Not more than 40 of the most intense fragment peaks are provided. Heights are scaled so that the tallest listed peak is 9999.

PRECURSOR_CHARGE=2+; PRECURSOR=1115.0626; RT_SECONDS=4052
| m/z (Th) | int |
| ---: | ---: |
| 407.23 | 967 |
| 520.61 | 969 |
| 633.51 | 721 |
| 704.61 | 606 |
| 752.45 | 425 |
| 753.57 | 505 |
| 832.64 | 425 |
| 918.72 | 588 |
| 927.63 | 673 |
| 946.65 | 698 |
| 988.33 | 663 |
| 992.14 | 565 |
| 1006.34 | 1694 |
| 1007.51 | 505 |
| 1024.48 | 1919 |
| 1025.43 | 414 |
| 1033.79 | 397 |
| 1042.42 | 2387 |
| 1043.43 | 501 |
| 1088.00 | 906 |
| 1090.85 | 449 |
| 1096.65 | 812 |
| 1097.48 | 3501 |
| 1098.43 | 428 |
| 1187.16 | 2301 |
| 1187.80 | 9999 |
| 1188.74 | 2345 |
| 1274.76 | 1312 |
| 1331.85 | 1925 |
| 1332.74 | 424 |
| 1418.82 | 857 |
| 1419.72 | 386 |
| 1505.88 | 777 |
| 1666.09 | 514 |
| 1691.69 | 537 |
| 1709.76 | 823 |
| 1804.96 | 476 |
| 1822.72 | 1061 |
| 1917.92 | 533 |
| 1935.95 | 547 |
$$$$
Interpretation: VFESTC(cam)SSGSPGSNQALLLLR(+6), firm
PTMs: carbamidomethylation on C6 and a heavy SILAC label on R21 | Chemical formula: C88[13C]6H155N27O33S | Calculated monoisotopic mass: 2228.1203 Da | Intensity explained: 75% | Backbone bonds with an ion: 17 of 20 | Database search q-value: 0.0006 | Neutral mass: 2228.111 Da | Order not shown by the fragments: V1-F2, S4-T5, L20-R21
Assigned peaks:
* 407.23 = y3+
* 520.61 = y4+
* 633.51 = y5+
* 704.61 = y6+
* 753.57 = y15++
* 832.64 = y7+
* 918.72 = y18-H2O++
* 927.63 = y18++
* 946.65 = y8+
* 992.14 = y19++
* 1024.48 = b10-H2O+
* 1033.79 = y9+
* 1042.42 = b10+
* 1043.43 = b10+ 13C
* 1090.85 = y10+
* 1187.80 = y11+
* 1188.74 = y11+ 13C
* 1274.76 = y12+
* 1331.85 = y13+
* 1332.74 = y13+ 13C
* 1418.82 = y14+
* 1419.72 = y14+ 13C
* 1505.88 = y15+
* 1666.09 = y16+
* 1691.69 = b17-H2O+
* 1709.76 = b17+
* 1804.96 = b18-H2O+
* 1822.72 = b18+
* 1917.92 = b19-H2O+
* 1935.95 = b19+

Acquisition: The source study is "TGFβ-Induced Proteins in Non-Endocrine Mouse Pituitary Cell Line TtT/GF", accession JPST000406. The sample analysed here came from Mus musculus. Sample details: strain: TtT/GF; material: cultured cells; silac mix: vehicle (light) and TGFβ (heavy); fraction: fraction 11. For digestion, trypsin was used. Mass spectrometer used: LTQ Orbitrap. The fragment scans are low resolution (about ±0.5 m/z).